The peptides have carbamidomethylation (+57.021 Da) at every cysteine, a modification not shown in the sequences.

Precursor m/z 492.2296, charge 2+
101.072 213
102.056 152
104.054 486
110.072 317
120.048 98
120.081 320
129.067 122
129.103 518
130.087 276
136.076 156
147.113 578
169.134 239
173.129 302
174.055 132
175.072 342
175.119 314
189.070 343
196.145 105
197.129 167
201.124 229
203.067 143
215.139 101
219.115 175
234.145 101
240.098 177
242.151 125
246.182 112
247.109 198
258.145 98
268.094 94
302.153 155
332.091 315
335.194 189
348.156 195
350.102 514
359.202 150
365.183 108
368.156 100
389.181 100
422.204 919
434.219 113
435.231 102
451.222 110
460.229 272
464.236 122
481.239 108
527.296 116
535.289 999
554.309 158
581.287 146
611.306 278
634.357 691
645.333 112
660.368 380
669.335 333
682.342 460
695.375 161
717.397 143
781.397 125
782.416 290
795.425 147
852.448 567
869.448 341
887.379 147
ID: DSM[Oxidation]VLGW[Dioxidation]K (prob. 0.90)
Precursor error: +1.7 ppm
Matched intensity: 42%
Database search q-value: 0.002
Protein match: Myomesin-1 (MYOM1, P52179)
Location: 948-955
Precursor neutral mass: 982.445 Da
Labelled peaks:
101.072 213 ?
102.056 152 ?
104.054 486 Imm-M
110.072 317 ?
120.048 98 ?
120.081 320 ?
129.067 122 ?
129.103 518 y1-H2O
130.087 276 y1-NH3
136.076 156 ?
147.113 578 y1
169.134 239 ?
173.129 302 ?
174.055 132 ?
175.072 342 a2
175.119 314 ?
189.070 343 ?
196.145 105 ?
197.129 167 ?
201.124 229 ?
203.067 143 b2
215.139 101 ?
219.115 175 ?
234.145 101 ?
240.098 177 ?
242.151 125 ?
246.182 112 ?
247.109 198 ?
258.145 98 ?
268.094 94 ?
302.153 155 ?
332.091 315 b3-H2O
335.194 189 ?
348.156 195 y2-NH3
350.102 514 b3
359.202 150 ?
365.183 108 y2
368.156 100 ?
389.181 100 int LGW[Dioxidation]
422.204 919 y3
434.219 113 ?
435.231 102 ?
451.222 110 ?
460.229 272 precursor-CH4SO²⁺
464.236 122 ?
481.239 108 ?
527.296 116 ?
535.289 999 y4
554.309 158 ?
581.287 146 ?
611.306 278 ?
634.357 691 y5
645.333 112 ?
660.368 380 ?
669.335 333 ?
682.342 460 ?
695.375 161 ?
717.397 143 y6-CH4SO
781.397 125 y6
782.416 290 ?
795.425 147 ?
852.448 567 ?
869.448 341 ?
887.379 147 ?

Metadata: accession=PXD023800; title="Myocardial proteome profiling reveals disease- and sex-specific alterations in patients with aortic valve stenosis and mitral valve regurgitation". Organism(s): Homo sapiens. Recorded for this sample: run type: pooled QC; method: Q Exactive HF-X, label-free data-dependent acquisition, unfractionated. The peptides come from proteins digested with trypsin. Ion dissociation was performed by HCD.